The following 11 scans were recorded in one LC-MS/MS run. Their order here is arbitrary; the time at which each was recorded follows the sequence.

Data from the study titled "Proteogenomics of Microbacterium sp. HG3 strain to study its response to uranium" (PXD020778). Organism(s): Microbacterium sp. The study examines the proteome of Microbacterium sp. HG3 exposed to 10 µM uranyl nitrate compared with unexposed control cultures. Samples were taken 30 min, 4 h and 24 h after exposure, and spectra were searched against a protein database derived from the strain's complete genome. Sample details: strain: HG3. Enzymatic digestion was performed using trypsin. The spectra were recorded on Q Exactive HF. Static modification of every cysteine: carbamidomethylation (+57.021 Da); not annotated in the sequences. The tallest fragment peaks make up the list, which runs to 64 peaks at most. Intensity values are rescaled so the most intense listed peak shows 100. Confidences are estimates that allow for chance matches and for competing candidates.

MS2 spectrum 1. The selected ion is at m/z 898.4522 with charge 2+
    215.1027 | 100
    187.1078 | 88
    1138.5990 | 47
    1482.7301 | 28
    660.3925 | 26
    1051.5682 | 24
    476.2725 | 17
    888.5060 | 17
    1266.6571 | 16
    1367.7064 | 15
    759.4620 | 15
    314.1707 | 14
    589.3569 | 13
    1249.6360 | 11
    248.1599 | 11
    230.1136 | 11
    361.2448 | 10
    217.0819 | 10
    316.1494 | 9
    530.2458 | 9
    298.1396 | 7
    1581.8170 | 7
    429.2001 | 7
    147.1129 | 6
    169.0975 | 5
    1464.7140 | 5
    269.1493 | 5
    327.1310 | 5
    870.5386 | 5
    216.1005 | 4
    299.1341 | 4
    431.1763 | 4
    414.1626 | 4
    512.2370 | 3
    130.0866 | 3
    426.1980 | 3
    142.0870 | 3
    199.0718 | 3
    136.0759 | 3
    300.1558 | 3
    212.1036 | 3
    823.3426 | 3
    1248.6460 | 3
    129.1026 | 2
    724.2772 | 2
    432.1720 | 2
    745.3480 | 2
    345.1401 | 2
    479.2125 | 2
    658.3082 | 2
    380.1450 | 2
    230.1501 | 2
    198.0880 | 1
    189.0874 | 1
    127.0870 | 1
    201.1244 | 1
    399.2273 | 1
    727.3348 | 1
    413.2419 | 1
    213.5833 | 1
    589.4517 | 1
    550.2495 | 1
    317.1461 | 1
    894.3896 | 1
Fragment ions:
  129.1026 y1-H2O
  130.0866 y1-NH3
  136.0759 Imm-Y
  147.1129 y1
  187.1078 a2
  189.0874 int(DT-CO)
  199.0718 int(DT-H2O)
  212.1036 int(TQ-H2O)
  215.1027 b2
  217.0819 int(DT)
  230.1136 int(TQ)
  230.1501 y2-H2O
  248.1599 y2
  298.1396 int(VDT-H2O)
  299.1341 int(TQS-H2O)
  300.1558 int(EVA)
  314.1707 b3
  316.1494 int(VDT)
  317.1461 int(TQS)
  327.1310 int(DTQ-H2O)
  345.1401 int(DTQ)
  361.2448 y3
  380.1450 int(SYE)
  399.2273 int(VALD)
  413.2419 int(EVAL)
  429.2001 b4
  432.1720 int(DTQS)
  476.2725 y4
  479.2125 int(SYEV)
  512.2370 b5-H2O
  530.2458 b5
  589.3569 y5
  658.3082 b6
  660.3925 y6
  759.4620 y7
  888.5060 y8
  1051.5682 y9
  1138.5990 y10
  1248.6460 y11-H2O
  1249.6360 y11-NH3
  1266.6571 y11
  1367.7064 y12
  1464.7140 y13-H2O
  1482.7301 y13
Call: DVVDTQSYEVALDLTK
Estimated probability: 0.99
Lower-ranked matches: -
RT: 90.1 min

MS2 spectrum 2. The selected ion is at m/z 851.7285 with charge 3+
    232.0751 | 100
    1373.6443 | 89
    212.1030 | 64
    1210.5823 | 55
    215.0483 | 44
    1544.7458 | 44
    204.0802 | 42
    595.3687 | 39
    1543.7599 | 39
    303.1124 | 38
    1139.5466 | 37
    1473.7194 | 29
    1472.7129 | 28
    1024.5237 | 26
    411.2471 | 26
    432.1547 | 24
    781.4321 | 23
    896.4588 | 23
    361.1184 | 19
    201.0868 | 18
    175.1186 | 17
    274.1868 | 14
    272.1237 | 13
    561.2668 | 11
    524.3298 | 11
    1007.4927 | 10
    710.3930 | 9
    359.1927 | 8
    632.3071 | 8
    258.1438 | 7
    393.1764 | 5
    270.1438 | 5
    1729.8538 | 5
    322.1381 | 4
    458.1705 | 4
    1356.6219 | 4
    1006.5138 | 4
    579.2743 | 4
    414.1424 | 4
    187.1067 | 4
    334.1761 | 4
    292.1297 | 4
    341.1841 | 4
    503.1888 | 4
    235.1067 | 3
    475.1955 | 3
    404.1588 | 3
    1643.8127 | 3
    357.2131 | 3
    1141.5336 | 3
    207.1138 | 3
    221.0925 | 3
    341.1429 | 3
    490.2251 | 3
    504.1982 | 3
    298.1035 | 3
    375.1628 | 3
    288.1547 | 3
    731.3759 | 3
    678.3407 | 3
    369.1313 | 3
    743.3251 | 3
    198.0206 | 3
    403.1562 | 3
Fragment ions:
  175.1186 y1
  187.1067 int(SV)
  201.0868 int(AE)
  204.0802 a2
  207.1138 int(YA-CO)
  221.0925 int(GY)
  232.0751 b2
  235.1067 int(YA)
  258.1438 int(SVA)
  270.1438 int(TSV-H2O)
  272.1237 int(AEA)
  274.1868 y2
  288.1547 int(TSV)
  292.1297 int(AGY)
  303.1124 b3
  322.1381 int(GYT)
  334.1761 int(AVY)
  357.2131 int(SVAV)
  359.1927 int(TSVA)
  361.1184 int(CAE)
  393.1764 int(AGYT)
  404.1588 a4
  411.2471 y3
  414.1424 b4-H2O
  432.1547 b4
  475.1955 a5
  503.1888 b5
  524.3298 y4
  561.2668 y10-H2O^2
  595.3687 y5
  710.3930 y6
  781.4321 y7
  896.4588 y8
  1006.5138 y9-H2O
  1007.4927 y9-NH3
  1024.5237 y9
  1139.5466 y10
  1210.5823 y11
  1356.6219 y12-NH3
  1373.6443 y12
  1472.7129 y13
  1473.7194 y13 iso1
  1543.7599 y14
  1729.8538 y16
Call: ACAEAGYTSVAVYADQDADALHVR
Estimated probability: 0.99
Lower-ranked matches: -
RT: 67.2 min

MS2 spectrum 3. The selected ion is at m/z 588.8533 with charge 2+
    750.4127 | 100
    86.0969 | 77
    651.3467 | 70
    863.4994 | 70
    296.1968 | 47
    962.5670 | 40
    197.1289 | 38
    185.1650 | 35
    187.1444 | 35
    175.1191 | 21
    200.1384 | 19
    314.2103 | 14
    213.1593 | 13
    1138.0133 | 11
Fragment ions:
  86.0969 Imm-L/I
  175.1191 y1
  185.1650 int(VL-CO)
  187.1444 a2
  197.1289 b2-H2O
  213.1593 int(VL)
  296.1968 b3-H2O
  314.2103 b3
  651.3467 y5
  750.4127 y6
  863.4994 y7
  962.5670 y8
Call: LTVLVSLFER
Estimated probability: 0.99
Lower-ranked matches: -
RT: 95.9 min

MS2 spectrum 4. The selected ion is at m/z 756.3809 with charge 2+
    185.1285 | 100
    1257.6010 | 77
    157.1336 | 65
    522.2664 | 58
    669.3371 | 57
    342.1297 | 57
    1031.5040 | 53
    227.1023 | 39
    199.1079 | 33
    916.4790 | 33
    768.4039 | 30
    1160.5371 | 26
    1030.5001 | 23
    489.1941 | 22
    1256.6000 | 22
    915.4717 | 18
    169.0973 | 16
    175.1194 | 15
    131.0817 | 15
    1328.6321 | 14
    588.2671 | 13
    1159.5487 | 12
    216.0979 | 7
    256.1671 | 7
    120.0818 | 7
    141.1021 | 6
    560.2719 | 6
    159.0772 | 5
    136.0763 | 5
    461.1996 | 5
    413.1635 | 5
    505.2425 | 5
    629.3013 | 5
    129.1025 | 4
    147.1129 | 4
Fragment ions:
  120.0818 Imm-F
  136.0763 Imm-Y
  141.1021 int(AP-CO)
  157.1336 a2
  169.0973 int(AP)
  175.1194 y1
  185.1285 b2
  199.1079 int(PE-CO)
  227.1023 int(PE)
  256.1671 b3
  342.1297 int(PED)
  505.2425 y4-NH3
  522.2664 y4
  588.2671 int(PEDFV)
  669.3371 y5
  768.4039 y6
  915.4717 y7
  1030.5001 y8
  1159.5487 y9
  1256.6000 y10
Call: ALAPEDFVFPSYR
Estimated probability: 0.99
Lower-ranked matches: -
RT: 90.0 min

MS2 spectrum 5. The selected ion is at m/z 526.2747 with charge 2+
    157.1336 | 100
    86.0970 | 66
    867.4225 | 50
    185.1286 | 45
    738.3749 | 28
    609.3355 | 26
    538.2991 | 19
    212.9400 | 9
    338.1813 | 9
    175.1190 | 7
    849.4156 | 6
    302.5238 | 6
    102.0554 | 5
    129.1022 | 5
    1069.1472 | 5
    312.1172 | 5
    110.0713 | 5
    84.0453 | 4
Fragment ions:
  84.0453 Imm-E-H2O
  86.0970 Imm-L/I
  102.0554 Imm-E
  157.1336 a2
  175.1190 y1
  185.1286 b2
  338.1813 y2
  538.2991 y4
  609.3355 y5
  738.3749 y6
  849.4156 y7-H2O
  867.4225 y7
Call: ALEEASLYR
Estimated probability: 0.99
Lower-ranked matches: -
RT: 36.0 min

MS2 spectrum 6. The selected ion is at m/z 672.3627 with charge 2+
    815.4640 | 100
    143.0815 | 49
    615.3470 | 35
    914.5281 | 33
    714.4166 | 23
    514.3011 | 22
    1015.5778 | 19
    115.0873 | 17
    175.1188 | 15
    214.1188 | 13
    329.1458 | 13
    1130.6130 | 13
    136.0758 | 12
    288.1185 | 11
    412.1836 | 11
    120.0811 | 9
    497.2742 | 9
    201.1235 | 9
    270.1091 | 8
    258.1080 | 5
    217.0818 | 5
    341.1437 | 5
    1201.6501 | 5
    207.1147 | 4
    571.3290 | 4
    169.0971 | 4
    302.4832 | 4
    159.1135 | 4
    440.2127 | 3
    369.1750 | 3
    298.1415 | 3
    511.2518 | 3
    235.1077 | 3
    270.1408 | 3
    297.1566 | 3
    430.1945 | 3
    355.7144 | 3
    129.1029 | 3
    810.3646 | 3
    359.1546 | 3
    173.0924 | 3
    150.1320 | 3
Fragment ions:
  115.0873 a2
  143.0815 b2
  175.1188 y1
  201.1235 int(TV)
  214.1188 b3
  217.0818 int(DT)
  258.1080 int(AAD)
  270.1091 int(ADT-H2O)
  288.1185 int(ADT)
  329.1458 b4
  359.1546 int(AADT)
  412.1836 b5-H2O
  430.1945 b5
  497.2742 y4-NH3
  511.2518 b6-H2O
  514.3011 y4
  615.3470 y5
  714.4166 y6
  815.4640 y7
  914.5281 y8
  1015.5778 y9
  1130.6130 y10
  1201.6501 y11
Call: AAADTVTVTPIER
Estimated probability: 0.99
Lower-ranked matches: -
RT: 37.4 min

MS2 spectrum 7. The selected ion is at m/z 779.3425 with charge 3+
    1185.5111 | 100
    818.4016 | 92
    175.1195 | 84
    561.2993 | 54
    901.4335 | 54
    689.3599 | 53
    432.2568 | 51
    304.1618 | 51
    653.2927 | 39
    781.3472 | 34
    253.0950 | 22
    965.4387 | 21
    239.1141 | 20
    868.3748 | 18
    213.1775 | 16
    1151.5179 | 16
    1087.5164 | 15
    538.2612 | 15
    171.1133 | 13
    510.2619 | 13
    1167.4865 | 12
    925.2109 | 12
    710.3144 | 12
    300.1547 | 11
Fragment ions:
  171.1133 b2
  175.1195 y1
  239.1141 int(TH)
  253.0950 int(HD)
  300.1547 b3
  304.1618 y2
  432.2568 y3
  538.2612 b5
  561.2993 y4
  653.2927 b6
  689.3599 y5
  710.3144 b7
  781.3472 b8
  818.4016 y6
  868.3748 b9
  901.4335 y7-CH4SO
  965.4387 y7
  1087.5164 y8-CH4SO
  1151.5179 y8
  1167.4865 b12-H2O
  1185.5111 b12
Call: LGETHDGASTTDWM(ox)EQEKER
Estimated probability: 0.99
Lower-ranked matches: -
RT: 18.6 min

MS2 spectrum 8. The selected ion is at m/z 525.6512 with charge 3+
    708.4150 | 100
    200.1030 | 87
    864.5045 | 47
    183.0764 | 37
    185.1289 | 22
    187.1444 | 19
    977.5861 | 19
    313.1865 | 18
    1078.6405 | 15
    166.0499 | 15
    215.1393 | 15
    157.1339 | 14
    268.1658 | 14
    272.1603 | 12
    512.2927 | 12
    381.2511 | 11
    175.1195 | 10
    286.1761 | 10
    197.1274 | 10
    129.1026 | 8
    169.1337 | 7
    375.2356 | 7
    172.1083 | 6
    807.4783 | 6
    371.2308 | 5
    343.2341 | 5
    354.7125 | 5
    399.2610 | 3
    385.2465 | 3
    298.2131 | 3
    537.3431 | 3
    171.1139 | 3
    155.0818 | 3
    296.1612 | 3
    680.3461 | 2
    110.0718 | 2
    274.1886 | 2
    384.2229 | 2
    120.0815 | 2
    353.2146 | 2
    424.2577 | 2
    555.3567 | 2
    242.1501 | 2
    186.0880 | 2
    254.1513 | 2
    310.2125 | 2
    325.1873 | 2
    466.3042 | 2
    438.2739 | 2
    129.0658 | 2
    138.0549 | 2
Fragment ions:
  110.0718 Imm-H
  157.1339 int(LA-CO)
  169.1337 int(VP-CO)
  171.1139 int(LG)
  172.1083 a2
  175.1195 y1
  183.0764 b2-NH3
  185.1289 int(LA)
  187.1444 int(LT-CO)
  197.1274 int(VP)
  200.1030 b2
  215.1393 int(LT)
  242.1501 int(QL)
  254.1513 int(GVP)
  268.1658 int(ALT-H2O)
  272.1603 int(TLG)
  274.1886 y2
  286.1761 int(ALT)
  296.1612 b3-NH3
  298.2131 int(LAL)
  313.1865 b3
  354.7125 y6^2
  371.2308 int(TLGV)
  375.2356 y3
  384.2229 b4
  385.2465 int(LTLG)
  399.2610 int(LALT)
  512.2927 y4
  708.4150 y6
  807.4783 y7
  864.5045 y8
  977.5861 y9
  1078.6405 y10
Call: AQLALTLGVPVHTVR
Estimated probability: 0.99
Lower-ranked matches: -
RT: 61.9 min

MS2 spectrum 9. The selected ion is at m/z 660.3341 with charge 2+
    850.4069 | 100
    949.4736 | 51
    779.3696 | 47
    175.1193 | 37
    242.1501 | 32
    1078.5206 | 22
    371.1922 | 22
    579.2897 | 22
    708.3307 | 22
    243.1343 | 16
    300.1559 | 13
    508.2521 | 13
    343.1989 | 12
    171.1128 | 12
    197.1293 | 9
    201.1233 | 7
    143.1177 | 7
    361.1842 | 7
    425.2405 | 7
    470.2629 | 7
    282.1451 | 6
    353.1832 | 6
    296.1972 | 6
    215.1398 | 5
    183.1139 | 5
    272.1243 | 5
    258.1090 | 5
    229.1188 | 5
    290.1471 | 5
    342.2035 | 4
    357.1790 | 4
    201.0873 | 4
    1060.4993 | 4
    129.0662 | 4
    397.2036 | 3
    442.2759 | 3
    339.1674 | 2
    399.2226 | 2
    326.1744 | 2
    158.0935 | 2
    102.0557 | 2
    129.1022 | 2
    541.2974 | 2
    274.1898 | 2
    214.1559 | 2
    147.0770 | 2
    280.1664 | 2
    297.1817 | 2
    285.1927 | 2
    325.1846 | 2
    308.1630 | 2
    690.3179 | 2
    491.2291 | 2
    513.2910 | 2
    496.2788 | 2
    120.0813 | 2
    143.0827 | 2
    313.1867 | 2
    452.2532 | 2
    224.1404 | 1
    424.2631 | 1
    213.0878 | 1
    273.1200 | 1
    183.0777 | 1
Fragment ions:
  102.0557 Imm-E
  120.0813 Imm-F
  129.0662 b2
  143.0827 int(AA)
  143.1177 int(GL-CO)
  158.0935 y1-NH3
  171.1128 int(GL)
  175.1193 y1
  183.0777 int(AE-H2O)
  201.0873 int(AE)
  201.1233 int(EV-CO)
  214.1559 a3
  215.1398 int(LE-CO)
  224.1404 b3-H2O
  229.1188 int(EV)
  242.1501 b3
  243.1343 int(LE)
  272.1243 int(AAE)
  273.1200 y2-NH3
  282.1451 int(GLE-H2O)
  290.1471 y2
  300.1559 int(GLE)
  342.2035 int(LEV)
  343.1989 a4
  353.1832 b4-H2O
  361.1842 y3
  371.1922 b4
  399.2226 int(GLEV)
  452.2532 b5-H2O
  470.2629 b5
  491.2291 y4-NH3
  508.2521 y4
  541.2974 b6
  579.2897 y5
  690.3179 y6-H2O
  708.3307 y6
  779.3696 y7
  850.4069 y8
  949.4736 y9
  1060.4993 y10-H2O
  1078.5206 y10
Call: AGLEVAAEAFADR
Estimated probability: 0.99
Lower-ranked matches: -
RT: 68.7 min

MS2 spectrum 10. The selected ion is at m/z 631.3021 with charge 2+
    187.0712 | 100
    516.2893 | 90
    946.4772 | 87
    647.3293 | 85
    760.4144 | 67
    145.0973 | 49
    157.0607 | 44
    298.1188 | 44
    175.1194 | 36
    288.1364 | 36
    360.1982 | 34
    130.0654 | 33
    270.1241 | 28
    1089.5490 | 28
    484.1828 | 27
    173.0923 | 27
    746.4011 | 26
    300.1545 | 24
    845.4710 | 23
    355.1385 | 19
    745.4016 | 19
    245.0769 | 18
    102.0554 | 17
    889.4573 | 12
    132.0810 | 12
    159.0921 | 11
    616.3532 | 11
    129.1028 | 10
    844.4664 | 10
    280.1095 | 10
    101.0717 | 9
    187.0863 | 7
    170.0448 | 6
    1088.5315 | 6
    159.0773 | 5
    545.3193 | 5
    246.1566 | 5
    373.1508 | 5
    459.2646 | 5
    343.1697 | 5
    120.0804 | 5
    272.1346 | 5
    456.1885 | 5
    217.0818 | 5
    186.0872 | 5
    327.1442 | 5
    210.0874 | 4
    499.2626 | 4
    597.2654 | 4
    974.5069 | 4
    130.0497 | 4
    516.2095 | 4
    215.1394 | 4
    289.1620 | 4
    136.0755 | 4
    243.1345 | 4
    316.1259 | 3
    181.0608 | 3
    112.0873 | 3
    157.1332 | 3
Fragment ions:
  102.0554 a1
  112.0873 Imm-R-NH3
  159.0773 int(GE-CO)
  159.0921 Imm-W
  175.1194 y1
  186.0872 int(AN)
  187.0712 int(GE)
  215.1394 int(EL-CO)
  243.1345 int(EL)
  272.1346 y2-NH3
  288.1364 a2
  289.1620 y2
  298.1188 b2-H2O
  300.1545 int(GEL)
  316.1259 b2
  343.1697 y3-NH3
  355.1385 b3-H2O
  360.1982 y3
  373.1508 b3
  459.2646 y4
  484.1828 b4-H2O
  499.2626 y5-NH3
  516.2893 y5
  597.2654 b5-H2O
  647.3293 y6
  760.4144 y7
  889.4573 y8
  946.4772 y9
Call: EWGELMGVANR
Estimated probability: 0.99
Lower-ranked matches: -
Probable co-eluting peptide: TADEVEAWIAR [z=2] - b2 173.0923, y2 246.1566, y4 545.3193, y5 616.3532, y6 745.4016, y7 844.4664, y9 1088.5315
RT: 66.9 min

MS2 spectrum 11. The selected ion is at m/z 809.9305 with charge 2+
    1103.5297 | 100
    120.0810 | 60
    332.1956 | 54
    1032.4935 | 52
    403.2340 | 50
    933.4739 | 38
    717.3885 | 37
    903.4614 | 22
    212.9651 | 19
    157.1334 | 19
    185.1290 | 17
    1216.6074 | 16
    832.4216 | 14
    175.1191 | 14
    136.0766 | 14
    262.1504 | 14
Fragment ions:
  120.0810 Imm-F
  157.1334 a2
  175.1191 y1
  185.1290 b2
  262.1504 y2
  332.1956 b3
  403.2340 b4
  717.3885 y7
  832.4216 y8
  903.4614 y9
  1032.4935 y10
  1103.5297 y11
  1216.6074 y12
Call: ALFALAEADTGPSLSR
Estimated probability: 0.90
Lower-ranked matches: -
RT: 79.3 min